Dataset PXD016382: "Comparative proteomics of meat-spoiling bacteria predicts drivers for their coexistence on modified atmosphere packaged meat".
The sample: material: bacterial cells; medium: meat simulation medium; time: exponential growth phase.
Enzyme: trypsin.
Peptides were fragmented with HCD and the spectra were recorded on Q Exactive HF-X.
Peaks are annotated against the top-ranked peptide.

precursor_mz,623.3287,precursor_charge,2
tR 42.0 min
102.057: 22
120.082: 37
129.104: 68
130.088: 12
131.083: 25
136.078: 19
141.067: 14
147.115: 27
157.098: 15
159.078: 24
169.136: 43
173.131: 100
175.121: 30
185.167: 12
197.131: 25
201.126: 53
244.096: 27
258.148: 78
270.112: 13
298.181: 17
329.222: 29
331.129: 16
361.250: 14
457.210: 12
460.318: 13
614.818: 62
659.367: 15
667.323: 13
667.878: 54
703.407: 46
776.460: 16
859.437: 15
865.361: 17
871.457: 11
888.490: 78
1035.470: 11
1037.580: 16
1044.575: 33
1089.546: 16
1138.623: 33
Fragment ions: 175.121 = y1, 1089.546 = y9, 667.323 = b5, 614.818 = precursor-NH3(2+), 102.057 = imm. E, 120.082 = imm. F, 136.078 = imm. Y
What it could be:
1. RFAYEIAGYR, fairly confident, 90%
PTMs: none; Formula: C58H84N16O15; Calculated monoisotopic mass: 1244.6302 Da; Precursor error: +10.1 ppm; Cleavages seen: 3 of 9; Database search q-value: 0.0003